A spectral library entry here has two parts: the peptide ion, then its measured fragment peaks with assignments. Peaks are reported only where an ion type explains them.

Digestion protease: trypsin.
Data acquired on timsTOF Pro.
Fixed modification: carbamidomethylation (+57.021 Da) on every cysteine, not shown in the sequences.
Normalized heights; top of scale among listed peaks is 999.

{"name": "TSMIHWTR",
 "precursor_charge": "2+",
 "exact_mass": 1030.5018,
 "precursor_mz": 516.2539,
 "mz_values": [300.150, 433.204, 445.218, 462.244, 599.295, 712.380, 843.427],
 "intensity_values": [110, 103, 307, 209, 999, 859, 288],
 "annotation": ["y4^2", "b4", "y3-17", "y3", "y4", "y5", "y6"]}
P(correct): 95%

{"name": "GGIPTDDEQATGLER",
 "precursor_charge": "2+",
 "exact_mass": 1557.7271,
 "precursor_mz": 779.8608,
 "mz_values": [217.078, 558.194, 575.306, 646.341, 666.299, 714.323, 722.849, 770.862, 774.409, 903.457, 913.376, 984.414, 1018.479, 1133.496, 1234.531, 1331.621],
 "intensity_values": [20, 45, 28, 48, 999, 24, 23, 25, 86, 27, 21, 20, 26, 73, 34, 34],
 "annotation": ["int. TD", "int. PTDDE", "y5", "y6", "y12^2", "y13-17^2", "y13^2", "prec-18^2", "y7", "y8", "b9", "b10", "y9", "y10", "y11", "y12"]}
P(correct): 99%